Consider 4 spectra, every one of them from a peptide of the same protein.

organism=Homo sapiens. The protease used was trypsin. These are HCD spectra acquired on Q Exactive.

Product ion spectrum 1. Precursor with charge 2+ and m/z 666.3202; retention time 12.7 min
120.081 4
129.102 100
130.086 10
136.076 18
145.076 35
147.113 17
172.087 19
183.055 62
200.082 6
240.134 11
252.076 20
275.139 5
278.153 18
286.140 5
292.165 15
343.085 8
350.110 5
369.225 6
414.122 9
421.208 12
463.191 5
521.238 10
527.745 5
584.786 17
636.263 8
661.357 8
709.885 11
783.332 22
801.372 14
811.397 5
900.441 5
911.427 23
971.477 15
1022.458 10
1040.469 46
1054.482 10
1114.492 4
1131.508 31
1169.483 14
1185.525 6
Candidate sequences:
1) YKEKFDNEMK (confidence 99%)
Labelled peaks:
  147.113 y1
  278.153 y2
  521.238 y4
  636.263 y5
  783.332 y6
  911.427 y7
  1040.469 y8
  584.786 y9++
  292.165 b2
  421.208 b3
  811.397 b6
  1054.482 b8
  527.745 b8++
  1185.525 b9
  129.102 y1-H2O
  130.086 y1-NH3
  1022.458 y8-H2O
  275.139 b2-NH3
  120.081 immonium F
  136.076 immonium Y

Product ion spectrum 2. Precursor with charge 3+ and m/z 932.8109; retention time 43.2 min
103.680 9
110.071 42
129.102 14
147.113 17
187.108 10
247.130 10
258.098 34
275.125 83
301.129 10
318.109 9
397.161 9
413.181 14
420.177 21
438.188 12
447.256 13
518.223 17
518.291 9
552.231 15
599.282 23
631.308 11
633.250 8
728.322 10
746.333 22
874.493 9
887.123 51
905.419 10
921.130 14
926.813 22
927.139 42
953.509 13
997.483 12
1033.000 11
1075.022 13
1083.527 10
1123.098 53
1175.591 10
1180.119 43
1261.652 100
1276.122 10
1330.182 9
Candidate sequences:
1) HHYNPLESASFRQNQLAATLASNVK (confidence 99%)
Labelled peaks:
  147.113 y1
  447.256 y4
  518.291 y5
  874.493 y9
  953.509 y18++
  1123.098 y21++
  1180.119 y22++
  1261.652 y23++
  1330.182 y24++
  887.123 y24+++
  275.125 b2
  438.188 b3
  552.231 b4
  905.419 b15++
  997.483 b17++
  1033.000 b18++
  1083.527 b19++
  1175.591 b21++
  1276.122 b23++
  129.102 y1-H2O
  420.177 b3-H2O
  1075.022 b19-NH3++
  247.130 a2
  926.813 precursor-H2O+++
  927.139 precursor-NH3+++
  301.129 int HY
  110.071 immonium H

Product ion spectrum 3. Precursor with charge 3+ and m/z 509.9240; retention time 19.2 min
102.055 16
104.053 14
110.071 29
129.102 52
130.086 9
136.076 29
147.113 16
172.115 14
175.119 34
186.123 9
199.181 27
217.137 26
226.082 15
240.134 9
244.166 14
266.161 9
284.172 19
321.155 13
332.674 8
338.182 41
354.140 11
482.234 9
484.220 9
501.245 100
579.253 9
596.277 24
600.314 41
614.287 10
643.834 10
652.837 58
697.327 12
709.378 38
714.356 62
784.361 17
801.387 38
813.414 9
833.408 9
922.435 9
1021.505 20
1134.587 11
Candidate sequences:
1) ENQKNISNVYYR (confidence 99%)
Labelled peaks:
  175.119 y1
  338.182 y2
  501.245 y3
  600.314 y4
  714.356 y5
  801.387 y6
  614.287 b5
  321.155 y2-NH3
  484.220 y3-NH3
  697.327 y5-NH3
  784.361 y6-NH3
  226.082 b2-H2O
  354.140 b3-H2O
  482.234 b4-H2O
  596.277 b5-H2O
  102.055 a1
  136.076 immonium Y

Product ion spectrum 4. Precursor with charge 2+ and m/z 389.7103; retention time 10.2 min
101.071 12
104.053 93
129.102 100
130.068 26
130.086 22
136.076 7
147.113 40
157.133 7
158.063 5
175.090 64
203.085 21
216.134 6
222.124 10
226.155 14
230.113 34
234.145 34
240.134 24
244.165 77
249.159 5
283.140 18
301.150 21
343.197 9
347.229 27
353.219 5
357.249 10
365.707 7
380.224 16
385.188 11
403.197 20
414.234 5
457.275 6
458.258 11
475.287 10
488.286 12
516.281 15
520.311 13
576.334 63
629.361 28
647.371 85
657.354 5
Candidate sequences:
1) MATQISK (confidence 99%)
Labelled peaks:
  147.113 y1
  234.145 y2
  347.229 y3
  475.287 y4
  576.334 y5
  647.371 y6
  203.085 b2
  129.102 y1-H2O
  130.086 y1-NH3
  216.134 y2-H2O
  457.275 y4-H2O
  458.258 y4-NH3
  629.361 y6-H2O
  175.090 a2
  230.113 int TQ
  283.140 int ATQ-H2O
  301.150 int ATQ
  343.197 int TQI
  414.234 int ATQI
  101.071 immonium Q
  104.053 immonium M

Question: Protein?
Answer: Nebulette (NEBL, O76041).

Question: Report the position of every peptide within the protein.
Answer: MATQISK (184-190), YKEKFDNEMK (231-240), HHYNPLESASFRQNQLAATLASNVK (244-268), ENQKNISNVYYR (709-720).

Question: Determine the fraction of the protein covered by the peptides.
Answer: The protein has 1014 residues and they cover 54 of them (5%).